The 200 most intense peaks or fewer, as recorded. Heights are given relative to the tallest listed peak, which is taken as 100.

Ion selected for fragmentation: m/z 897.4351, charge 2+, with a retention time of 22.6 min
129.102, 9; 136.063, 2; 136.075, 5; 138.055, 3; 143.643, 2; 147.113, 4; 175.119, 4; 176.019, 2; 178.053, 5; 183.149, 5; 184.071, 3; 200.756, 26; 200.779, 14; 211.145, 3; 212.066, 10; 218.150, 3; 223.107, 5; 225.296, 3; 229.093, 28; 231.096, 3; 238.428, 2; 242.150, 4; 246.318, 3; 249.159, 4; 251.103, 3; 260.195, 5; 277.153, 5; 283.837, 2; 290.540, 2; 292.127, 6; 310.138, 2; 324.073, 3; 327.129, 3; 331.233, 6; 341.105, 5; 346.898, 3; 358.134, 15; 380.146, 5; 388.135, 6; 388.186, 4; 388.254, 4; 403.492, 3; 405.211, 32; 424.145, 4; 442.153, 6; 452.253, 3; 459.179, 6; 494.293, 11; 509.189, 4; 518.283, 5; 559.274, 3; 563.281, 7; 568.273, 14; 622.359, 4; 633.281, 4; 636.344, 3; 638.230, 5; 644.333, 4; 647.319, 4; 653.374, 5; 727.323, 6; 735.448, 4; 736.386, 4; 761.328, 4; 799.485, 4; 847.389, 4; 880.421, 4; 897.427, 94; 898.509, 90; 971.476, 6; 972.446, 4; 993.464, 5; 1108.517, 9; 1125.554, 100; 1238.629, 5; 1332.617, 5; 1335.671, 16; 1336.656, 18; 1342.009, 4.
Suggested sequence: NNETPLPGPIQENNEK (confident)
Modifications: none | Chemical formula: C75H120N22O29 | Precursor mass error: -2.0 ppm | Bond coverage: 9 of 15 | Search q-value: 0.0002 | Protein match: Vacuolar protein sorting-associated protein VTA1 homolog (LOC727354, A0A7M7MK92) | Residues: 157-172 | Taxon: Apis mellifera | Observed mass: 1792.856 Da | Order not shown by the fragments: P7-G8, P9-I10, E12-E15
Peaks accounted for:
147.113: y1 +K
633.281: y5
761.328: y6 +Q
971.476: y8 +PI
1125.554: y10 +PG
563.281: y10++
1238.629: y11 +L
1335.671: y12 +P
229.093: b2 +NN
358.134: b3 +E
459.179: b4 +T
129.102: y1-H2O
1108.517: y10-NH3
212.066: b2-NH3
341.105: b3-NH3
442.153: b4-NH3
897.427: precursor++
183.149: int(PL-CO)
211.145: int(PL)
231.096: int(ET)
242.150: int(IQ)

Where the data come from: The sample was prepared from Apis mellifera. Protease used: trypsin. Data acquired on Q Exactive.